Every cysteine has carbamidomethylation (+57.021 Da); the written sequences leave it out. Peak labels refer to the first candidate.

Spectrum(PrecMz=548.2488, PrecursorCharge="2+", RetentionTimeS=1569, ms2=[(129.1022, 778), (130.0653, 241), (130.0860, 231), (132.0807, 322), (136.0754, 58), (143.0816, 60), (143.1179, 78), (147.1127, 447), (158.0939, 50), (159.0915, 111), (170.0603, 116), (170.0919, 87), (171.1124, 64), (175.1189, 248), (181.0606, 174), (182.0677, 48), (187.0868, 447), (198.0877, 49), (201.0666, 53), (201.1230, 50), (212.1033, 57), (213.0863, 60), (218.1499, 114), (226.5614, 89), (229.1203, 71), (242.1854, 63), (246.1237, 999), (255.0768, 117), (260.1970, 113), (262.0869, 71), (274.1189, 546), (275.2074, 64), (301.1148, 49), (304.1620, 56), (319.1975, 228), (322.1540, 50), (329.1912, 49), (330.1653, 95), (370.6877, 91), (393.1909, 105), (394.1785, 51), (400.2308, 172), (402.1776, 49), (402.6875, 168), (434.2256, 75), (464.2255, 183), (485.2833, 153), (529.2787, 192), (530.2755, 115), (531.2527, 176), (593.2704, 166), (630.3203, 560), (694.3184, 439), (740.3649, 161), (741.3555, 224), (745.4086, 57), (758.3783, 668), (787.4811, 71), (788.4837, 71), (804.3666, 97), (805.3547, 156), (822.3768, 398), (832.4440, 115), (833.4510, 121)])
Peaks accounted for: 175.1189: y1, 322.1540: y2, 393.1909: y3, 464.2255: y4, 593.2704: y5, 694.3184: y6, 822.3768: y7, 274.1189: b2, 402.1776: b3, 158.0939: y1-NH3, 329.1912: y3-CH4SO, 400.2308: y4-CH4SO, 630.3203: y6-CH4SO, 758.3783: y7-CH4SO, 804.3666: y7-H2O, 805.3547: y7-NH3, 402.6875: y7-H2O++, 246.1237: a2, 159.0915: imm W
Possible identities:
1. SWQTEAAM(ox)R: very strong, 99%
Monoisotopic mass: 1094.4815 Da
Error: +1.4 ppm
Explained intensity: 46%
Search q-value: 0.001
Species: Fervidobacterium pennivorans
Measured neutral mass: 1094.483 Da
Order not fixed by the main ion series: S1-W2

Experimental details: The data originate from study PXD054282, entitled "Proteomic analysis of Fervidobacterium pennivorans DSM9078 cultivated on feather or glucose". The sample derives from Fervidobacterium pennivorans DSM 9078. Recorded for this sample: strain: DSM 9078; genome: CP003260. The protease used was trypsin. The mass spectrometer used for acquisition was Orbitrap Exploris 480.